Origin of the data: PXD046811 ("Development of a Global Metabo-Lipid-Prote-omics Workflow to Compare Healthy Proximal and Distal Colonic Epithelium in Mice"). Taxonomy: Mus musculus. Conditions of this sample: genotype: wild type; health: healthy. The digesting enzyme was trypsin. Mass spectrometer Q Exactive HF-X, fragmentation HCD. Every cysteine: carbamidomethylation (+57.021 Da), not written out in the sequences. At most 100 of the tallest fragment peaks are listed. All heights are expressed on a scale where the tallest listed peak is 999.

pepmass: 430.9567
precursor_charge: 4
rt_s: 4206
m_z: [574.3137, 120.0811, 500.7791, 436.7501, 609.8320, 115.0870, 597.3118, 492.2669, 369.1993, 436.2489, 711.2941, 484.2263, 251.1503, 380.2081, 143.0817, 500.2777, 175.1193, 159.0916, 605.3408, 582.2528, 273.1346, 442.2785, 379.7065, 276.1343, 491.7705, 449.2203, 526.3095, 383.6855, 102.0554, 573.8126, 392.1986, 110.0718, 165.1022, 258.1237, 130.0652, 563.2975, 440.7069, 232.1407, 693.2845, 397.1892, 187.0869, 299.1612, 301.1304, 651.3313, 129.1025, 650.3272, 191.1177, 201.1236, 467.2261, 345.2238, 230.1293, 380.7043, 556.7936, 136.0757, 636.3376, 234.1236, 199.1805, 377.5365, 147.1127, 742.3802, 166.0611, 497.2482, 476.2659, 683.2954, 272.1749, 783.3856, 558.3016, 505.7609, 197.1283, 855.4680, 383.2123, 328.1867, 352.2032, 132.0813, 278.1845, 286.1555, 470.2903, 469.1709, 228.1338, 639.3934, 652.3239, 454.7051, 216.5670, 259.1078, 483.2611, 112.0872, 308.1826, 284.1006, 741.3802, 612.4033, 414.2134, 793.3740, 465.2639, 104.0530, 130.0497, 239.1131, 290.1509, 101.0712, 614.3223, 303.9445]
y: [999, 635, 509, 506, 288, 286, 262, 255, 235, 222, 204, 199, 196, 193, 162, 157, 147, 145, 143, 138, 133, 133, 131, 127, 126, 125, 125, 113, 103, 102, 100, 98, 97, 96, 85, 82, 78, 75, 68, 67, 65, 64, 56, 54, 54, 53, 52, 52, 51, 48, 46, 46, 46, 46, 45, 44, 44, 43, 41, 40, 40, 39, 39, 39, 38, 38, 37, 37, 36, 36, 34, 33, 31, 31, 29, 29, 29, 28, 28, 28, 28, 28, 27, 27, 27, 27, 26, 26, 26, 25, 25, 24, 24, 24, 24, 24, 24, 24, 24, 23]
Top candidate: LHTDDELNWLDHGR, high, 99%
Mods: none
Calculated mass: 1719.7965 Da
Intensity explained: 26%
Bonds covered: 11 of 13
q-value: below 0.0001
Stretches of unproven order: L1-H2, T3-D4
Peaks accounted for: y5+ (597.3118) | y3+ (369.1993) | b6+ (711.2941) | y4+ (484.2263) | b2+ (251.1503) | y1+ (175.1193) | W immonium (159.0916) | b5+ (582.2528) | y7++ (449.2203) | y6-NH3++ (383.6855) | E immonium (102.0554) | y6++ (392.1986) | H immonium (110.0718) | y7-NH3++ (440.7069) | y2+ (232.1407) | b6-H2O+ (693.2845) | y5++ (299.1612) | b4+ (467.2261) | y8-NH3++ (497.2482) | a6+ (683.2954) | y6+ (783.3856) | y8++ (505.7609) | int HTDD (469.1709) | R-NH3 immonium (112.0872) | int LNW (414.2134) | y5-H2O++ (290.1509)
Probably co-isolated: GRVVNISSMLGR (3+), giving y3+ (345.2238) | y4+ (476.2659) | b5+ (526.3095) | y5+ (563.2975) | b6+ (639.3934) | y6+ (650.3272)